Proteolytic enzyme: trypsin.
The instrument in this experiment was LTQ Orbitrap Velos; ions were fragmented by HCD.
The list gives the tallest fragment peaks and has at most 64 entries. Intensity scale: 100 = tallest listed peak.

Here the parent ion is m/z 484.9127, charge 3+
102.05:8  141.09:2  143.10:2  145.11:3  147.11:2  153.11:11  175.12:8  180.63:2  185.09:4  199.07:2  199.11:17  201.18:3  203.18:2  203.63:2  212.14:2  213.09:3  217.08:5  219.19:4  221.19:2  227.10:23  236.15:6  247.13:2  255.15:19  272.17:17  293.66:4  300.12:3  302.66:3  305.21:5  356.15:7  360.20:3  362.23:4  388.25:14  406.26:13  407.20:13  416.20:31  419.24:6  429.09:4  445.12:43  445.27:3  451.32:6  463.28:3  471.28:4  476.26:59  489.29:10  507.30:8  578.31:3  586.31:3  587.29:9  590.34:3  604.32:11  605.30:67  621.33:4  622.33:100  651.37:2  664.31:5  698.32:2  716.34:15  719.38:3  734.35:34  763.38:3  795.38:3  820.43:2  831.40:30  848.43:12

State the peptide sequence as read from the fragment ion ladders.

The neutral mass of the precursor (m/z 484.9127, 3+) is 1451.716 Da.

y ladder from the C-terminus, baseline water + proton = 19.018:
y1 175.12: +156.10 = R
y2 272.17: +97.05 = P
y3 419.24: +147.07 = F
y4 476.26: +57.02 = G
y5 605.30: +129.04 = E
y6 734.35: +129.05 = E
y7 831.40: +97.05 = P
Last y ion to MH+: 621.32 = a gap consistent with M + W, after taking off the terminal +304.21

b series, read from the N-terminus, beginning at a proton (1.007):
b1 406.26: +405.25 = T with the terminal +304.21
b2 507.30: +101.04 = T
b3 622.33: +115.03 = D
b4 719.38: +97.05 = P
b5 848.43: +129.05 = E

[iTRAQ8plex]-TTDPEEGFPR, calculated mass 1451.720 Da, is the peptide that was matched.

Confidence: 0.99
Peak annotations: {"y1": 175.12, "y2": 272.17, "y3": 419.24, "y4": 476.26, "y5": 605.30, "y6": 734.35, "y7": 831.40, "y7^2+": 416.20, "b1": 406.26, "b2": 507.30, "b3": 622.33, "b4": 719.38, "b5": 848.43, "y2-NH3": 255.15, "y5-H2O": 587.29, "y6-H2O": 716.34, "y7-H2O^2+": 407.20, "b2-H2O": 489.29, "b3-H2O": 604.32, "a5": 820.43, "int DP-CO": 185.09, "int TD-H2O": 199.07, "int PE-CO": 199.11, "int DP": 213.09, "int TD": 217.08, "int PE": 227.10, "int PEE": 356.15, "Imm-E": 102.05, "cleaved tag": 305.21}